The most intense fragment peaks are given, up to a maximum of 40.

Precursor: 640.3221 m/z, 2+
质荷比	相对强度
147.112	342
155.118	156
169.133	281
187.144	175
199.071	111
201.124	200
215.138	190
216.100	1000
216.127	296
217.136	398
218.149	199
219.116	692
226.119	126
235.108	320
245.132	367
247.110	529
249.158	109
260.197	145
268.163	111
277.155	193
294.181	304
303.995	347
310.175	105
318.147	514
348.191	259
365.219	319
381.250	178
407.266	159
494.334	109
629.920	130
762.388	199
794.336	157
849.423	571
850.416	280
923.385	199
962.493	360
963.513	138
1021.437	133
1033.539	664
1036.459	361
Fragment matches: 147.112 y1; 219.116 a2; 247.110 b2; 260.197 y2; 318.147 b3; 762.388 y7; 849.423 y8; 962.493 y9; 1033.539 y10
Best hit: M(ox)VAISC(cam)AGDVLK (confidence 0.99)
Formula: C53H94N14O18S2 | Mass error: -1.2 ppm | Explained intensity: 35% | Backbone bonds with an ion: 6 of 11 | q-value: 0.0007 | Protein: Proteasome adapter and scaffold protein ECM29 (ECPAS, A0A3Q1MHX1) | Protein's organism: Bos taurus | Observed mass: 1278.630 Da | Order not shown by the fragments: M1-V2, C6-V10

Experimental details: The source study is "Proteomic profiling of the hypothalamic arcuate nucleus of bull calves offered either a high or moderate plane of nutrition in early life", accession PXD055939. The sample material stems from Bos taurus. Experimental condition: material: hypothalamic arcuate nucleus. Digestion was done with trypsin. How were the spectra acquired? On Q Exactive HF, using HCD.